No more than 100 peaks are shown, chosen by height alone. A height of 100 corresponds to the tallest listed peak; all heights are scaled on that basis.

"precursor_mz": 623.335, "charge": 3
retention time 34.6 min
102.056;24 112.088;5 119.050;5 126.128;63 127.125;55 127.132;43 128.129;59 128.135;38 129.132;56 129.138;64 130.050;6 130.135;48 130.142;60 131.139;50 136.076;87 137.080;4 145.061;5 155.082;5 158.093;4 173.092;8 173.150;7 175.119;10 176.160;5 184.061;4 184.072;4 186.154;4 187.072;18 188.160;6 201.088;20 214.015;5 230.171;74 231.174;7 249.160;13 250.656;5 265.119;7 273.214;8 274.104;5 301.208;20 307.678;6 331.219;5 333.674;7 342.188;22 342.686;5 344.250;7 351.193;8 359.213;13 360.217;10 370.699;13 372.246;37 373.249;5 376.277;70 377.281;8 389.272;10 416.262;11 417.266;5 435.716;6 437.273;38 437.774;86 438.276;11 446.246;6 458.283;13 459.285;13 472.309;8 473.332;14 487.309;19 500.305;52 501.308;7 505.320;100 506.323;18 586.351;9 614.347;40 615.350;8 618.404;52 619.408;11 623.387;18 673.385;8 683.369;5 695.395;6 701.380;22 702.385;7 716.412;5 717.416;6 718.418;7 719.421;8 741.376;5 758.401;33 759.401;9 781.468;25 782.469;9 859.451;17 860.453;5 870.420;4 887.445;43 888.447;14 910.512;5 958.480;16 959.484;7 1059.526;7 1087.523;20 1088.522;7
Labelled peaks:
102.056  immonium E
126.128  reporter
127.125  reporter
127.132  reporter
128.129  reporter
128.135  reporter
129.132  reporter
129.138  reporter
130.135  reporter
130.142  reporter
131.139  reporter
136.076  immonium Y
137.080  immonium Y iso1
145.061  int(SG)
173.092  int(EA-CO)
187.072  int(GE)
201.088  int(EA)
230.171  cleaved tag
231.174  cleaved tag iso1
273.214  a1
274.104  int(SGE)
301.208  b1
344.250  a2
372.246  b2
373.249  b2 iso1
376.277  y1
377.281  y1 iso1
472.309  a3
487.309  y2-H2O
500.305  b3
501.308  b3 iso1
505.320  y2
506.323  y2 iso1
586.351  a4
614.347  b4
615.350  b4 iso1
618.404  y3
619.408  y3 iso1
673.385  a5
683.369  b5-H2O
701.380  b5
702.385  b5 iso1
741.376  b6-NH3
758.401  b6
759.401  b6 iso1
781.468  y4
782.469  y4 iso1
859.451  a7
860.453  a7 iso1
870.420  b7-NH3
887.445  b7
888.447  b7 iso1
910.512  y5
958.480  b8
959.484  b8 iso1
1059.526  a9
1087.523  b9
1088.522  b9 iso1
Top candidate: [TMT6plex]-AAQNSGEAEYIEK[TMT6plex]
P(correct): 0.99
Monoisotopic mass: 1866.9729 Da; Bonds covered: 12 of 12; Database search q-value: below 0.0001; Neutral mass: 1866.983 Da

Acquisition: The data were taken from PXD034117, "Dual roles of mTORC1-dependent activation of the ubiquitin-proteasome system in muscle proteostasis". Biological source: Mus musculus. Recorded for this sample: material: skeletal muscle. Protein cleavage by trypsin. Run on Q Exactive HF.